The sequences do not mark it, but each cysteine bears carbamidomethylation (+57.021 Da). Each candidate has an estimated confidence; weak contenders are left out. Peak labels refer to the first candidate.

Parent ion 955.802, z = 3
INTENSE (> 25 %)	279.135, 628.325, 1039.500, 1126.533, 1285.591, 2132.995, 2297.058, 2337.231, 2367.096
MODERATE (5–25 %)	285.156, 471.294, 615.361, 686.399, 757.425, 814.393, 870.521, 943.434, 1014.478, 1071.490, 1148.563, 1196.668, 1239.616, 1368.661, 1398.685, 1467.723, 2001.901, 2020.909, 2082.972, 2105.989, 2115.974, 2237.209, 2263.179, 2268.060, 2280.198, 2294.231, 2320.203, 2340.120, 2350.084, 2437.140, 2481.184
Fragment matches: 628.33 -> y5; 814.39 -> b7; 943.43 -> b8; 1014.48 -> b9; 1039.50 -> y9; 1071.49 -> b10; 1126.53 -> y10; 1239.62 -> y11; 1285.59 -> b12; 1368.66 -> y12; 1398.69 -> b13; 1467.72 -> y13
Suggested sequence: EAIEK(+43.01)AEEAGVDLVEISPNAEPPVCR, 15% / (+43.01)-EAIEKAEEAGVDLVEISPNAEPPVCR, 15%
Positional isomers that this scan does not fully resolve.

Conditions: The sample under study is from Enterobacter cloacae. Protease: trypsin. The data come from Q Exactive Plus. Peaks come from MaxQuant's processed lists, in which most multiply charged fragments are given as 1+.